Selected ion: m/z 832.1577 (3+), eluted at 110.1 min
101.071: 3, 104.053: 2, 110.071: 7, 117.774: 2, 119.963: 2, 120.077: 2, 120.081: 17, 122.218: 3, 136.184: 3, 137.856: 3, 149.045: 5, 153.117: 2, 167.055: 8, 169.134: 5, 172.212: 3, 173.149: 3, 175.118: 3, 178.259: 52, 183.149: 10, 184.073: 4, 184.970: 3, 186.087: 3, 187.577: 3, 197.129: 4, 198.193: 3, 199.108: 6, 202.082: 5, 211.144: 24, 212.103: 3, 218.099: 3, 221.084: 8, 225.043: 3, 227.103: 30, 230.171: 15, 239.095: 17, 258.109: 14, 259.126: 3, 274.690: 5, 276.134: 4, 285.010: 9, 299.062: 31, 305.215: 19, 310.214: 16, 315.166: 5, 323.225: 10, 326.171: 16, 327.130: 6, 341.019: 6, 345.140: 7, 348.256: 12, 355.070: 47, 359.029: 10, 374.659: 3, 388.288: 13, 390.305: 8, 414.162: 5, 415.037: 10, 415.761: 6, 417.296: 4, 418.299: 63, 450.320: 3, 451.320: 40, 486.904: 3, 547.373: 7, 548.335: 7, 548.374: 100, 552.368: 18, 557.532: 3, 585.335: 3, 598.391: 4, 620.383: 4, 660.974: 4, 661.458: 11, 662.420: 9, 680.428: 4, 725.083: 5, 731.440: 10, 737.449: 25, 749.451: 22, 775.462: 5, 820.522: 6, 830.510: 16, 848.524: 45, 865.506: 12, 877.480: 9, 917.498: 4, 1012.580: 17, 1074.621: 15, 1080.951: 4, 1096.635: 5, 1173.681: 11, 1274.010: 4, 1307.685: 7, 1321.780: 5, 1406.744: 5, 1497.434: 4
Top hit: [+304.2071]-IPFSVPEVPLVFQGQTK[+304.2071] (0.99)
Modified residues: a TMTpro tag on the N-terminus and a TMTpro tag on K17; Molecular formula: C106[13C]14H190N22[15N]4O30; Mass error: +0.8 ppm; Bond coverage: 12 of 16; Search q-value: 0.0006; Source protein: Interferon-induced 35 kDa protein homolog (Ifi35, Q9D8C4); Protein positions: 41-57; Neutral mass: 2493.451 Da; Stretches of unproven order: P2-F3, P6-E7, P9-V11
Identified fragments: 101.071 (immonium Q), 120.081 (immonium F), 305.215 (tag ion), 310.214 (internal VPL), 326.171 (internal VPE), 390.305 (a1), 418.299 (b1), 451.320 (y1), 552.368 (y2), 662.420 (b3), 680.428 (y3), 731.440 (b4-H2O), 737.449 (y4), 749.451 (b4), 820.522 (a5), 830.510 (b5-H2O), 848.524 (b5), 865.506 (y5), 1012.580 (y6), 1074.621 (b7), 1173.681 (b8), 1321.780 (y9)

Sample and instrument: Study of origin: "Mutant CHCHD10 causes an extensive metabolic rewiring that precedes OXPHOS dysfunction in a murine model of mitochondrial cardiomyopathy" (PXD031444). Species: Mus musculus. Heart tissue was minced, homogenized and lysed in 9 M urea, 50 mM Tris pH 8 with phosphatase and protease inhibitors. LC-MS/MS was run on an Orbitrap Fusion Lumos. The sample: material: heart. The protease here was trypsin. Instrument and fragmentation method: Orbitrap Fusion Lumos, HCD.